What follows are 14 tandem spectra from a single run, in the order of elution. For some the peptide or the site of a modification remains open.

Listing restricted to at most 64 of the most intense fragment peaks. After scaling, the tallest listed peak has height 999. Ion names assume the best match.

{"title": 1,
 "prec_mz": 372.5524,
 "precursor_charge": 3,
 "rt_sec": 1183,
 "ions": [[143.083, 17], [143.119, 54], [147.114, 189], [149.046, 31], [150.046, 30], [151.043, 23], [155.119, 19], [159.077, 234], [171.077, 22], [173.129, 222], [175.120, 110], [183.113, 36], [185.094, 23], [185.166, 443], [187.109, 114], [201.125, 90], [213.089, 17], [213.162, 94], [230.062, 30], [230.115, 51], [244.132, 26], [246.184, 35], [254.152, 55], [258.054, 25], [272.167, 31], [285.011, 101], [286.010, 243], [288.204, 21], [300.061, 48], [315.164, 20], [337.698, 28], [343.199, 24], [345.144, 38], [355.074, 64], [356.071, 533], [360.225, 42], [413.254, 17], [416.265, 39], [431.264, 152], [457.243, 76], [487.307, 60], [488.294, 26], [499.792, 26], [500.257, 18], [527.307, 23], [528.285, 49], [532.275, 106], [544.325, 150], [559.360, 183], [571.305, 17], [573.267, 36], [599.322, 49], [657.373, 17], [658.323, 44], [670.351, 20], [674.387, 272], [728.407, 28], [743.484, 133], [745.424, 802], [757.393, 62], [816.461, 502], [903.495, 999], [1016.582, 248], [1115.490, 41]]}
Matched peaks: no assignments
Assignment: no confident match

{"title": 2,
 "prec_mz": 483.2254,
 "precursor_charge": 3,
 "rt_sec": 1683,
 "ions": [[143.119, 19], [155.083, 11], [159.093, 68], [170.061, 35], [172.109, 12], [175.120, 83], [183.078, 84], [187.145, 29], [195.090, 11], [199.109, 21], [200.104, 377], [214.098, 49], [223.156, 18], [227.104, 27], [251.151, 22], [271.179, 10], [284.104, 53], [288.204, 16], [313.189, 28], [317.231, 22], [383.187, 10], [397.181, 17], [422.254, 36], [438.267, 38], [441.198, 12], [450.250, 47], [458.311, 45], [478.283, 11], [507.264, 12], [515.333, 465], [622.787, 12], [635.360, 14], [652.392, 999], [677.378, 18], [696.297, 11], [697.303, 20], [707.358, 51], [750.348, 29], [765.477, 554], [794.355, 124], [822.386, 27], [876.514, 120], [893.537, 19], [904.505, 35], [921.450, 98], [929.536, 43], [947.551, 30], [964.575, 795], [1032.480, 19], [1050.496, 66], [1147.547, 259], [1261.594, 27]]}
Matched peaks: {"175.120": "y1", "317.231": "y2", "707.358": "y5", "822.386": "y6", "921.450": "y7", "1050.496": "y8", "1147.547": "y9", "383.187": "y9^3+", "1261.594": "y10", "1032.480": "y8-H2O", "622.787": "y10-NH3^2+", "284.104": "b2-NH3", "159.093": "imm W"}
Assignment: WNPEVDC[+57.0215]TEK[+14.0157]R
Conf.: probable
Precursor error: -1.2 ppm | Protein match: Complement factor H-related protein 5 (CFHR5, Q9BXR6) | Protein positions: 375-385 | Order taken from the database: C7-E9

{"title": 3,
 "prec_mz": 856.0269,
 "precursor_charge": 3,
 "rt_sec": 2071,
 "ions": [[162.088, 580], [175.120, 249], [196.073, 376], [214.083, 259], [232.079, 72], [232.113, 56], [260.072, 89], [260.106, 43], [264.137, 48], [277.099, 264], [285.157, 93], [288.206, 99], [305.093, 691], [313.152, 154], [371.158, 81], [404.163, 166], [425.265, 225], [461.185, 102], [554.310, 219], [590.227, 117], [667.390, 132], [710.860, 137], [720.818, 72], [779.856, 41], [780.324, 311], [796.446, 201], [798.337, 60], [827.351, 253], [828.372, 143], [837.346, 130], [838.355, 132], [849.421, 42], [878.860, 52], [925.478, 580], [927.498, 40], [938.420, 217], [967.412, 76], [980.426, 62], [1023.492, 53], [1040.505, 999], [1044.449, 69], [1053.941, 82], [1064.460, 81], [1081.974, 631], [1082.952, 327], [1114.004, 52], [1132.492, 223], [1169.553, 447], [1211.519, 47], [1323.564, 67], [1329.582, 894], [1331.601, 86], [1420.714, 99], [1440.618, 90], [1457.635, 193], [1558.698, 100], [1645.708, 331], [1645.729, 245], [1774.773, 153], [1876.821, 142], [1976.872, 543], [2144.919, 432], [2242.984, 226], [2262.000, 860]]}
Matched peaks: {"175.120": "y1", "288.206": "y2", "425.265": "y3", "554.310": "y4", "667.390": "y5", "796.446": "y6", "925.478": "y7", "1040.505": "y8", "1169.553": "y9", "1329.582": "y10", "1457.635": "y11", "1558.698": "y12", "779.856": "y12^2+", "1645.708": "y13", "1774.773": "y14", "938.420": "y15^2+", "1976.872": "y16", "1081.974": "y18^2+", "2262.000": "y19", "1211.519": "y20^2+", "305.093": "b2", "404.163": "b3", "461.185": "b4", "590.227": "b5", "1023.492": "y8-NH3", "1440.618": "y11-NH3", "720.818": "y11-NH3^2+", "980.426": "y16-NH3^2+", "1044.449": "y17-H2O^2+", "2144.919": "y18-H2O", "277.099": "a2", "232.113": "internal-C[+57.0215]V-CO", "260.106": "internal-C[+57.0215]V"}
Assignment: [+57.0215]-SC[+57.0215]VGETTESTQC[+57.0215]EDEELEHLR
Conf.: probable
Precursor error: -0.3 ppm | Protein match: Complement component C7 (C7, P10643) | Protein positions: 534-554 | Order taken from the database: none

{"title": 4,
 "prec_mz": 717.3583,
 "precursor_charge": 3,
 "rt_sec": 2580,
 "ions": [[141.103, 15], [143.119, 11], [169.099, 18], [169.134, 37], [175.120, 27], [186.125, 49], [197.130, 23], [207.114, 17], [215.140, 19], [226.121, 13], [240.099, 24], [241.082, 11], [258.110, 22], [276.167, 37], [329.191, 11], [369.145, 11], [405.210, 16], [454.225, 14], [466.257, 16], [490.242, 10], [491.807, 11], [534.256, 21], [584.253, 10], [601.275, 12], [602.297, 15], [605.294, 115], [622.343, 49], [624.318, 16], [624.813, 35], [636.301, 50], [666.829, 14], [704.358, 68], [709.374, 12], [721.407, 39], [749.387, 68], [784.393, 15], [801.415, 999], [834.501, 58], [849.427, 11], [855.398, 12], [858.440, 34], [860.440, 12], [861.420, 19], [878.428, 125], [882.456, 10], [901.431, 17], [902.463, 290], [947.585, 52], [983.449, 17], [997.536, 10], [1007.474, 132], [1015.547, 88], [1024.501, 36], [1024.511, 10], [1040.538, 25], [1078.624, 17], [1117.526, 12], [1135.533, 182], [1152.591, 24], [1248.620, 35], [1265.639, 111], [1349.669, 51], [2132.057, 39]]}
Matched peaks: {"175.120": "y1", "276.167": "y2", "405.210": "y3", "534.256": "y4", "605.294": "y5", "704.358": "y6", "801.415": "y7", "902.463": "y8", "1015.547": "y9", "636.301": "b5", "749.387": "b6", "878.428": "b7", "1007.474": "b8", "1135.533": "b9", "1248.620": "b10", "624.813": "b10^2+", "1349.669": "b11", "784.393": "y7-NH3", "997.536": "y9-H2O", "1117.526": "b9-H2O", "666.829": "b11-NH3^2+", "169.134": "internal-PV-CO", "197.130": "internal-PV", "215.140": "internal-LT", "240.099": "internal-EQ-H2O", "258.110": "internal-EQ"}
Assignment: [+57.0215]-AYKSELEEQLTPVAEETR
Conf.: possible
Other contenders: AYK[+57.0215]SELEEQLTPVAEETR, unlikely

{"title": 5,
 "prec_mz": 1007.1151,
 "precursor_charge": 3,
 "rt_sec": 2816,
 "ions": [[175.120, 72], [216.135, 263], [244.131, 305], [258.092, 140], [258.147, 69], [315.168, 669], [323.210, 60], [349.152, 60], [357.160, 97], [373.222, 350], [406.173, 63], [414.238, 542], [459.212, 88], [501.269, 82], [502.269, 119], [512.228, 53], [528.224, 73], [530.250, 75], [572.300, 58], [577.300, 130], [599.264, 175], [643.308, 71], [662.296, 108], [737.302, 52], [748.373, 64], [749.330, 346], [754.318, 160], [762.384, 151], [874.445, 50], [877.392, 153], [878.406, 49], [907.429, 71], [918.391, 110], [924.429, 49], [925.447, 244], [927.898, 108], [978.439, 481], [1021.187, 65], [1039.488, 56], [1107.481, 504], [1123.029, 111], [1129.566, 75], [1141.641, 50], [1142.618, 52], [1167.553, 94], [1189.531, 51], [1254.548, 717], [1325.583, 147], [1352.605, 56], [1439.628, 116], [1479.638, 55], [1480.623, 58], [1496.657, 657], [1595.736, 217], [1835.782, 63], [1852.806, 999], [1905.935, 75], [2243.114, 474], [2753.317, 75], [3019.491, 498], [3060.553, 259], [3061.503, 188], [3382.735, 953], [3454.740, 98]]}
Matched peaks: {"175.120": "y1", "373.222": "y3", "502.269": "y4", "662.296": "y5", "749.330": "y6", "877.392": "y7", "978.439": "y8", "1107.481": "y9", "1254.548": "y10", "1325.583": "y11", "1439.628": "y12", "1496.657": "y13", "1595.736": "y14", "1852.806": "y16", "244.131": "b2", "315.168": "b3", "414.238": "b4", "577.300": "b5", "762.384": "b7", "925.447": "b8", "1039.488": "b10", "1167.553": "b11", "1479.638": "y13-NH3", "1835.782": "y16-NH3", "918.391": "y16-NH3^2+", "907.429": "b8-H2O", "216.135": "a2", "258.092": "internal-PC[+57.0215]", "349.152": "internal-YGQ", "357.160": "internal-PC[+57.0215]V", "406.173": "internal-GQYG", "528.224": "internal-PC[+57.0215]VGN", "599.264": "internal-PC[+57.0215]VGNA"}
Assignment: [+57.0215]-SVAVYGQYGGQPC[+57.0215]VGNAFETQSC[+57.0215]EPTR
Conf.: likely

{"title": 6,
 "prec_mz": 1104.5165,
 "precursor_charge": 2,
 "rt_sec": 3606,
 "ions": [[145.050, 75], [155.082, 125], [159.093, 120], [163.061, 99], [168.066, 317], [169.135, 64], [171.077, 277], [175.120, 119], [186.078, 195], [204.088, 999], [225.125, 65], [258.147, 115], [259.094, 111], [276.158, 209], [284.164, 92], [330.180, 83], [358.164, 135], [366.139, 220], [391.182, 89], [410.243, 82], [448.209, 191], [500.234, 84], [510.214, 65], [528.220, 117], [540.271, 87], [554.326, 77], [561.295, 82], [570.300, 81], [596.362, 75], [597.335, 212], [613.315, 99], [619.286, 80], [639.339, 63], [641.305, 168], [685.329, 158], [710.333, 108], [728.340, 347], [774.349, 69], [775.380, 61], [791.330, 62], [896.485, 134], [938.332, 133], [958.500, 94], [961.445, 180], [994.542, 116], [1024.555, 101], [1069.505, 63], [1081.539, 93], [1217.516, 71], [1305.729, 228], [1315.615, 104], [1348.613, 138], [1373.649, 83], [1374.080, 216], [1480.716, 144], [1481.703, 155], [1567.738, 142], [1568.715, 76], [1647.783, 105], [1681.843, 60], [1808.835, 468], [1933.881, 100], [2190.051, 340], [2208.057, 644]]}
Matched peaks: {"276.158": "y2", "391.182": "y3", "448.209": "y4", "561.295": "y5", "1480.716": "y13", "1567.738": "y14", "528.220": "b5", "641.305": "b6", "728.340": "b7", "1647.783": "b15", "258.147": "y2-H2O", "775.380": "y14-H2O^2+", "510.214": "b5-H2O", "710.333": "b7-H2O", "613.315": "a6", "159.093": "imm W"}
Assignment: EGFGHLSPTGTTEFWLGN[+0.9840]EK
Conf.: probable
Precursor error: +0.6 ppm | Protein match: Fibrinogen gamma chain (FGG, P02679) | Protein positions: 239-258 | Order taken from the database: E1-H5, P8-W15, E19-K20

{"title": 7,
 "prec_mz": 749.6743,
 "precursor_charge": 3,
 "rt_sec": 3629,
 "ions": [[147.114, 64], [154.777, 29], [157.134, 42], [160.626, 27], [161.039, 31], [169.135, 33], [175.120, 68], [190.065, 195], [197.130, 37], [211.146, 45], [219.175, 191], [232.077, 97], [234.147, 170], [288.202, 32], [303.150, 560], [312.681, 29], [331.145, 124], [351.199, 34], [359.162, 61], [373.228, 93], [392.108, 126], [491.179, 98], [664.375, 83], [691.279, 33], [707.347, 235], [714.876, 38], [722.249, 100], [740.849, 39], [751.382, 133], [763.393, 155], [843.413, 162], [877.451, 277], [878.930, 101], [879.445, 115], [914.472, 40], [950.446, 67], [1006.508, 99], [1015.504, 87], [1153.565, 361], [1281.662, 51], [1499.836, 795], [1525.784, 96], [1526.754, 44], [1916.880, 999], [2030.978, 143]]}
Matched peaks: {"147.114": "y1", "234.147": "y2", "707.347": "y6", "877.451": "y8", "1153.565": "y10", "1281.662": "y11", "714.876": "y12^2+", "1525.784": "y13", "763.393": "y13^2+", "843.413": "y14^2+", "878.930": "y15^2+", "1916.880": "y16", "331.145": "b2", "491.179": "b3", "722.249": "b5", "190.065": "a1", "303.150": "a2", "232.077": "internal-C[+57.0215]A", "373.228": "internal-PFK", "392.108": "internal-C[+57.0215]AC[+57.0215]"}
Assignment: [+57.0215]-C[+57.0215]LC[+57.0215]AC[+57.0215]PFKFEGIAC[+57.0215]EISK
Conf.: likely

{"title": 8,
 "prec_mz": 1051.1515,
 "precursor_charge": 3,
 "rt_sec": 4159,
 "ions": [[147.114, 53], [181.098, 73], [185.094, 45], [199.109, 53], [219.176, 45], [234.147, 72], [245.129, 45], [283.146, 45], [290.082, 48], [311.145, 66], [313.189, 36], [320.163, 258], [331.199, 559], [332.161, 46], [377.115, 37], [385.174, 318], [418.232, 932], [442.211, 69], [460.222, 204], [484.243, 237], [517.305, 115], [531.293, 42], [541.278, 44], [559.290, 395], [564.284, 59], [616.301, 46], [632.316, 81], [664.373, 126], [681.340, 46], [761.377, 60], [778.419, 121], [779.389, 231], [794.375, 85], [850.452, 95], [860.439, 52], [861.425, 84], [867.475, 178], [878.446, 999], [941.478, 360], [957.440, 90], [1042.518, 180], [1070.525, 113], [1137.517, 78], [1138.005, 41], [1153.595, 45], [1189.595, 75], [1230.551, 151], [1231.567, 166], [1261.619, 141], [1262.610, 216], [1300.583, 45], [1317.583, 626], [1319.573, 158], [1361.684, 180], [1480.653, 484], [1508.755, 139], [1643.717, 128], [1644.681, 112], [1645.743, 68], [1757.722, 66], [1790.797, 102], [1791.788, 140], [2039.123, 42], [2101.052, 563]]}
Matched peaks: {"147.114": "y1", "234.147": "y2", "331.199": "y3", "418.232": "y4", "517.305": "y5", "664.373": "y6", "778.419": "y7", "941.478": "y8", "1070.525": "y9", "1230.551": "y10", "1317.583": "y11", "1480.653": "y12", "1643.717": "y13", "1790.797": "y14", "1137.517": "y19^2+", "320.163": "b2", "564.284": "b4", "779.389": "b6", "878.446": "b7", "1262.610": "b11", "1361.684": "b12", "681.340": "b12^2+", "1508.755": "b13", "313.189": "y3-H2O", "761.377": "b6-H2O", "860.439": "b7-H2O", "861.425": "b7-NH3", "850.452": "a7", "181.098": "internal-PT-H2O", "185.094": "internal-SP", "199.109": "internal-PT", "245.129": "internal-PF", "290.082": "internal-C[+57.0215]E", "332.161": "internal-PFS", "377.115": "internal-SC[+57.0215]E", "385.174": "internal-PTGE", "460.222": "internal-PFSQ", "484.243": "internal-PTGEV", "559.290": "internal-PFSQV", "1791.788": "y14 iso1"}
Assignment: YK[+27.9949]PFSQVPTGEVFYYSC[+57.0215]EYNFVSPSK
Conf.: likely
Other contenders: [+27.9949]-YKPFSQVPTGEVFYYSC[+57.0215]EYNFVSPSK, unlikely

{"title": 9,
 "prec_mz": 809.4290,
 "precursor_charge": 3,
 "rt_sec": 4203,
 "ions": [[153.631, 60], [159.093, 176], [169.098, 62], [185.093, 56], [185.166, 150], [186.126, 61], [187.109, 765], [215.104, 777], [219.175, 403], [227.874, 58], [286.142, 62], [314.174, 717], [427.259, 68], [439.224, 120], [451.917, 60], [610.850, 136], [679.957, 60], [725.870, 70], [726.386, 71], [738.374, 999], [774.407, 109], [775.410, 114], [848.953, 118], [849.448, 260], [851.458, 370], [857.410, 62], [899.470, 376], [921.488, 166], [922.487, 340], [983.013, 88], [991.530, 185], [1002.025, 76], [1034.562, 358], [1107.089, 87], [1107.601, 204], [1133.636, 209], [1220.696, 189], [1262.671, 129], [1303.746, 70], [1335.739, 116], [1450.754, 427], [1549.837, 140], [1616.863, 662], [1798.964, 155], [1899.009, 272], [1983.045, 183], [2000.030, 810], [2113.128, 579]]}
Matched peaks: {"439.224": "y3", "738.374": "y6", "851.458": "y7", "922.487": "y8", "1107.601": "y9", "1220.696": "y10", "610.850": "y10^2+", "1335.739": "y11", "1450.754": "y12", "725.870": "y12^2+", "1549.837": "y13", "775.410": "y13^2+", "848.953": "y14^2+", "899.470": "y15^2+", "1899.009": "y16", "2000.030": "y17", "2113.128": "y18", "215.104": "b2", "314.174": "b3", "427.259": "b4", "1983.045": "y17-NH3", "991.530": "y17-H2O^2+", "187.109": "a2"}
Assignment: DVVLTTTFVDDIK[+57.0215]ALPTTYEK
Conf.: probable
Precursor error: +1.0 ppm | Protein match: Complement component C9 (C9, P02748) | Protein positions: 312-332 | Order taken from the database: D1-V2, P16-T18, Y19-K21

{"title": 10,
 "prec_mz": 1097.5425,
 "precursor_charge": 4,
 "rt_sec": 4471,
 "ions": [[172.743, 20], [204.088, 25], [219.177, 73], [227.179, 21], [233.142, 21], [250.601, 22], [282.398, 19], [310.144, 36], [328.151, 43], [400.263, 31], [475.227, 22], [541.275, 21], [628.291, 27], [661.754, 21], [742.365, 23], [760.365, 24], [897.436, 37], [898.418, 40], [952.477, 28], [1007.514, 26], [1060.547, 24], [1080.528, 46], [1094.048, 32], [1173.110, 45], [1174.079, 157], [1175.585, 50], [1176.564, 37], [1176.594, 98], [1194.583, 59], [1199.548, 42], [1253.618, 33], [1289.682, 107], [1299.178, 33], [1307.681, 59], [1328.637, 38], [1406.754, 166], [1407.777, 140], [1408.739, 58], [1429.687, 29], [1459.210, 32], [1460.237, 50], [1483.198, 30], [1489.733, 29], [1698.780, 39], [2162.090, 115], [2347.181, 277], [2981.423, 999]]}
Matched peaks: {"2347.181": "y22", "1174.079": "y22^2+", "2981.423": "y27", "227.179": "b2", "897.436": "b7", "1194.583": "b10", "1307.681": "b11", "1406.754": "b12", "1459.210": "b26^2+", "1176.594": "b10-H2O", "1289.682": "b11-H2O", "328.151": "internal-PTE"}
Assignment: LLEPHC[+57.0215]FPLSLVPTEFC[+57.0215]PSPPALK[+14.0157]DGFVQDEGTM[+15.9949]FPVGK
Conf.: unlikely
Other contenders: LLEPHC[+57.0215]FPLSLVPTEFC[+57.0215]PSPP[+15.9949]ALK[+14.0157]DGFVQDEGTMFPVGK, unlikely; LLEPHC[+57.0215]FPLSLVPTEFC[+57.0215]P[+15.9949]SPPALK[+14.0157]DGFVQDEGTMFPVGK, unlikely; LLEPHC[+57.0215]FPLSLVPTEFC[+57.0215]PSP[+15.9949]PALK[+14.0157]DGFVQDEGTMFPVGK, unlikely

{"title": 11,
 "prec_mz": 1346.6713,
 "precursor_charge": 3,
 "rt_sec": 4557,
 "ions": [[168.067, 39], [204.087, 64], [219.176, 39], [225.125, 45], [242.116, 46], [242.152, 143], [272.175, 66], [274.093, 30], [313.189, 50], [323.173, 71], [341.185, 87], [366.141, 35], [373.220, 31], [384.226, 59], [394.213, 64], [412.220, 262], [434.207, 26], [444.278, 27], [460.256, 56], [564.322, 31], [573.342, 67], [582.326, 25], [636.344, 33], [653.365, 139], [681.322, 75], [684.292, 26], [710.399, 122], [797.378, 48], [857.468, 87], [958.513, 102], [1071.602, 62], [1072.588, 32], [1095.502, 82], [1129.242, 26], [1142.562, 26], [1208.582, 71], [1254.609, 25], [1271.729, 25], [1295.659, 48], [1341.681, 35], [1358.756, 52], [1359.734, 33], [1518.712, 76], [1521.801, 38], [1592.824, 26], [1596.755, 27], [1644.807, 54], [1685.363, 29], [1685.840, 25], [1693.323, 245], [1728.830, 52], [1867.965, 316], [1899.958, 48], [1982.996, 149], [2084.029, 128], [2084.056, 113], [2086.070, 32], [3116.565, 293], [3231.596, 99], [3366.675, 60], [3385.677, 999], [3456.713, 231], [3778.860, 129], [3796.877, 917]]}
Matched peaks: {"272.175": "y2", "373.220": "y3", "460.256": "y4", "573.342": "y5", "710.399": "y6", "857.468": "y7", "958.513": "y8", "1071.602": "y9", "1271.729": "y11", "1358.756": "y12", "1521.801": "y13", "1592.824": "y14", "1867.965": "y17", "1982.996": "y18", "2084.029": "y19", "1142.562": "y21^2+", "3116.565": "y29", "3231.596": "y30", "1644.807": "y31^2+", "3385.677": "y32", "1693.323": "y32^2+", "3456.713": "y33", "1728.830": "y33^2+", "3796.877": "y37", "242.152": "b2", "582.326": "b6", "653.365": "b7", "3778.860": "y37-H2O", "225.125": "b2-NH3", "564.322": "b6-H2O", "636.344": "b7-NH3", "242.116": "internal-PGS", "341.185": "internal-PGSV", "412.220": "internal-PGSVA"}
Assignment: LQPGSVAPGN[+0.9840]GEEVISFATVTDSTSAYSSLLTFHLSTPR
Conf.: likely

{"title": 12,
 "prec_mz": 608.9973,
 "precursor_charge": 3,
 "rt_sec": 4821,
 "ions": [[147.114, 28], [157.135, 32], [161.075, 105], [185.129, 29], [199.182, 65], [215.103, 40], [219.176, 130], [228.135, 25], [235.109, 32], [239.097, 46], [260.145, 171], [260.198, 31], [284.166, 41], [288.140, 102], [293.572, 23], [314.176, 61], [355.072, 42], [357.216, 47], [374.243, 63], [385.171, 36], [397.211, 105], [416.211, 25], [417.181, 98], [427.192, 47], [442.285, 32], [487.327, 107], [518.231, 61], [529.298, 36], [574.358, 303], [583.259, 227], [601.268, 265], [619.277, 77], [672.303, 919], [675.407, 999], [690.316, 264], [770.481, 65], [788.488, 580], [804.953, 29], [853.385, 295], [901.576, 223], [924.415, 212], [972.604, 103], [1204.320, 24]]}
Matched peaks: {"147.114": "y1", "260.198": "y2", "374.243": "y3", "487.327": "y4", "574.358": "y5", "675.407": "y6", "788.488": "y7", "901.576": "y8", "972.604": "y9", "288.140": "b2", "417.181": "b3", "518.231": "b4", "619.277": "b5", "690.316": "b6", "853.385": "b7", "924.415": "b8", "357.216": "y3-NH3", "770.481": "y7-H2O", "442.285": "y8-H2O^2+", "601.268": "b5-H2O", "672.303": "b6-H2O", "161.075": "a1", "260.145": "a2", "157.135": "internal-AL-CO", "185.129": "internal-AL", "228.135": "internal-LN", "235.109": "internal-AY"}
Assignment: [+57.0215]-MVETTAYALLTSLNLK
Conf.: likely

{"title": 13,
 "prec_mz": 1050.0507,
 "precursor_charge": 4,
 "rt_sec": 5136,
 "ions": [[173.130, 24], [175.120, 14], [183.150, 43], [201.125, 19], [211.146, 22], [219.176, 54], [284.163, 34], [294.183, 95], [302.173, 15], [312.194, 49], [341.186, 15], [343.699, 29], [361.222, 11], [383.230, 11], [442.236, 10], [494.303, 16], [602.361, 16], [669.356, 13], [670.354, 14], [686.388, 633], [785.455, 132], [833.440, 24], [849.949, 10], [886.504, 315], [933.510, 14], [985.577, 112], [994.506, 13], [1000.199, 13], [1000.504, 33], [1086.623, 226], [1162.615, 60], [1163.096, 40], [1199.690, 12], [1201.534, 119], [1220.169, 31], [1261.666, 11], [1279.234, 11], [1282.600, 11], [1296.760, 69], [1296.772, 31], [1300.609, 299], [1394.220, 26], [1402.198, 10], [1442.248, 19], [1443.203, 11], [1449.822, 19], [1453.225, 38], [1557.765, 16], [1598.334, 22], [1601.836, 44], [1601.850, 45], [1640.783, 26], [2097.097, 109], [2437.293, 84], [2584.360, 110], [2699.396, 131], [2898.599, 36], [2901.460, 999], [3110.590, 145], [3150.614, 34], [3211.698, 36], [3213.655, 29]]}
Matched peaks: {"175.120": "y1", "361.222": "y3", "686.388": "y6", "343.699": "y6^2+", "785.455": "y7", "886.504": "y8", "985.577": "y9", "1086.623": "y10", "1296.760": "y12", "201.125": "b2", "302.173": "b3", "1201.534": "b12", "1300.609": "b13", "1640.783": "b17", "1162.615": "b23^2+", "2437.293": "b24", "2584.360": "b25", "2699.396": "b26", "2901.460": "b28", "669.356": "y6-NH3", "1220.169": "y22-NH3^2+", "284.163": "b3-H2O", "383.230": "b4-H2O", "1282.600": "b13-H2O", "173.130": "a2", "183.150": "internal-PI-CO", "211.146": "internal-PI", "294.183": "internal-PIT-H2O", "312.194": "internal-PIT", "341.186": "internal-VPSG"}
Assignment: VTTVASHTSDSDVPSGVTE[+14.0157]VVVK[+14.0157]LFDSDPITVTVPVEVSR
Conf.: unlikely

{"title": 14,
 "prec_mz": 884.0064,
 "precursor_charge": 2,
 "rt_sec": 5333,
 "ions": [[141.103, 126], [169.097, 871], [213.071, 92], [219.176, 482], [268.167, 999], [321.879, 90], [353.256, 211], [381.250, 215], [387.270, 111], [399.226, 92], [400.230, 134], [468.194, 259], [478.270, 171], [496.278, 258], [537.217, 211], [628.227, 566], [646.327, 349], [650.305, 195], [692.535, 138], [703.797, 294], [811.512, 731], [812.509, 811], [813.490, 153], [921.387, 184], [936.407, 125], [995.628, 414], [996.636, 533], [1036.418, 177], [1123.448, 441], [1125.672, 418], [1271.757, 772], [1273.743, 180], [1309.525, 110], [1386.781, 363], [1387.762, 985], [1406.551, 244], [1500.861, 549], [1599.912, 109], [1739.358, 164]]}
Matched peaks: {"387.270": "y3", "811.512": "y7", "995.628": "y9", "1271.757": "y11", "1386.781": "y12", "169.097": "b2", "268.167": "b3", "381.250": "b4", "496.278": "b5", "478.270": "b5-H2O", "141.103": "a2", "353.256": "a4", "399.226": "internal-AVID"}
Assignment: PAVIDFELAPIVDLVR
Conf.: probable
Precursor error: +0.2 ppm | Protein match: Complement component C6 (C6, P13671) | Protein positions: 480-495 | Order taken from the database: P1-A2, F6-E7, L8-A9, P10-D13, L14-R16

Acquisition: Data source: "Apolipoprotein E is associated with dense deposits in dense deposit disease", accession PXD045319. In terms of species, the sample is from Homo sapiens. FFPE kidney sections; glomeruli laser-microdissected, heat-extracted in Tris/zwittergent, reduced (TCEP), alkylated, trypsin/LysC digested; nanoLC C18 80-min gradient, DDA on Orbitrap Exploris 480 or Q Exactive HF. Recorded for this sample: material: laser-microdissected glomeruli (FFPE kidney biopsy); clinical group: dense deposit disease. Protein digestion was performed with trypsin.